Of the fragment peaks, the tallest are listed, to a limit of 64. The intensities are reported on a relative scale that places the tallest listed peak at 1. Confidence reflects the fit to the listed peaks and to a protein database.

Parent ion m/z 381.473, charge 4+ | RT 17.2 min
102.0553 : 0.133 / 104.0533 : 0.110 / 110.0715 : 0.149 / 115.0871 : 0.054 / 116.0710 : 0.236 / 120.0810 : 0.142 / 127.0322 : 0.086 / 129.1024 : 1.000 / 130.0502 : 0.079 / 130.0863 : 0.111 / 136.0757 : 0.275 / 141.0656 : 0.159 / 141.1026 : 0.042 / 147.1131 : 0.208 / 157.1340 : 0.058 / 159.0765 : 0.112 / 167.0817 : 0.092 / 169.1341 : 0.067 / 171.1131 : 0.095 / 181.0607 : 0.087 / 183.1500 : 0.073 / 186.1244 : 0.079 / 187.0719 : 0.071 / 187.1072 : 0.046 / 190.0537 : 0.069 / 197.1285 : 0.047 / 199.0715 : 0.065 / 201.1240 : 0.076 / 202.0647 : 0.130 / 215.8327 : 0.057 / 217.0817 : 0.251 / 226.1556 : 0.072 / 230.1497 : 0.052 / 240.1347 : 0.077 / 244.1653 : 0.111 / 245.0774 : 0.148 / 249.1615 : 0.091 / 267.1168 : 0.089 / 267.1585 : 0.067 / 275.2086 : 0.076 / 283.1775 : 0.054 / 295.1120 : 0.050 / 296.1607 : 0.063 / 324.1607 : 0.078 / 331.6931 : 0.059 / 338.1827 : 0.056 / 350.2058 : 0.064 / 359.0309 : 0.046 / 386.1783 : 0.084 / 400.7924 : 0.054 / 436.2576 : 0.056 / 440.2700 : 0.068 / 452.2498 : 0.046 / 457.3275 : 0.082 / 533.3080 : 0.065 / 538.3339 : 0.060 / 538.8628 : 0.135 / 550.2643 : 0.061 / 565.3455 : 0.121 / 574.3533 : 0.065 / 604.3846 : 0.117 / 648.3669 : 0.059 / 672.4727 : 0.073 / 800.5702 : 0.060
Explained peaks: imm(E) (102.0553) | imm(M) (104.0533) | y1-H2O (129.1024) | y1-NH3 (130.0863) | imm(Y) (136.0757) | y1 (147.1131) | a2 (159.0765) | b2 (187.0719) | y2 (275.2086) | y7++ (400.7924) | y8++ (457.3275) | y9++ (538.8628) | y10++ (604.3846) | y6 (672.4727) | y7 (800.5702)
Sequence: ADEMYLKGKLVKK 99%
Modified residues: none
Calculated monoisotopic mass: 1521.8589 Da
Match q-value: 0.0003
Precursor neutral mass: 1521.863 Da

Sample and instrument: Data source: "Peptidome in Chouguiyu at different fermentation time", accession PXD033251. Origin (species): Siniperca chuatsi. The peptides under study were measured in the absence of a protease digestion step. Instrument: Q Exactive HF (fragmentation by HCD).